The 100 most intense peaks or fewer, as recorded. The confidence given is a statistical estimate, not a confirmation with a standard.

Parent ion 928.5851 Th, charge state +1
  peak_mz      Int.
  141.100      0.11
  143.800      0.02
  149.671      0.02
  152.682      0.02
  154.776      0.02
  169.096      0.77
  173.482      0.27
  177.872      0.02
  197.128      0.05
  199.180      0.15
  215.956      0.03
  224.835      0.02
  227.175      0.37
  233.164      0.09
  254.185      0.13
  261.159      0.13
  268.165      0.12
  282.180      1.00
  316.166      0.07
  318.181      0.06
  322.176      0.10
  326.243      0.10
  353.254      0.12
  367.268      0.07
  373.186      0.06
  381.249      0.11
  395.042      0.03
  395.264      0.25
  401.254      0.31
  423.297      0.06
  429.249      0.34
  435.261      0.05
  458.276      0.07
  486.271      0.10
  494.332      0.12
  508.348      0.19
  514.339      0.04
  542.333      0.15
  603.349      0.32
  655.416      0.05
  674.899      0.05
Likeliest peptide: IIVPAIFGV (prob. 98%)
Calculated monoisotopic mass: 927.5793 Da; Protein match: Glycerol-3-phosphate acyltransferase 4 (GPAT4, Q86UL3); Observed mass: 927.578 Da; Residues whose order the peaks leave open: F7-V9
Annotation: 199.180 a2 | 227.175 b2 | 268.165 int(VPA) | 282.180 int(PAI) | 318.181 int(IFG) | 322.176 y3 | 326.243 b3 | 381.249 int(IVPA) | 423.297 b4 | 429.249 int(PAIF) | 435.261 y4 | 486.271 int(PAIFG) | 494.332 b5 | 603.349 y6

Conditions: The sample material stems from Homo sapiens. Experimental condition: run type: fraction series; strain: SK-N-MC expressing HLA-A*02:01; material: cells; health: Ewing sarcoma; treatment: untreated; extract: HLA class I peptides (bb7.2 immunoprecipitation); fraction: 4. Protease treatment was omitted before the peptides were measured. Measured on Orbitrap Fusion.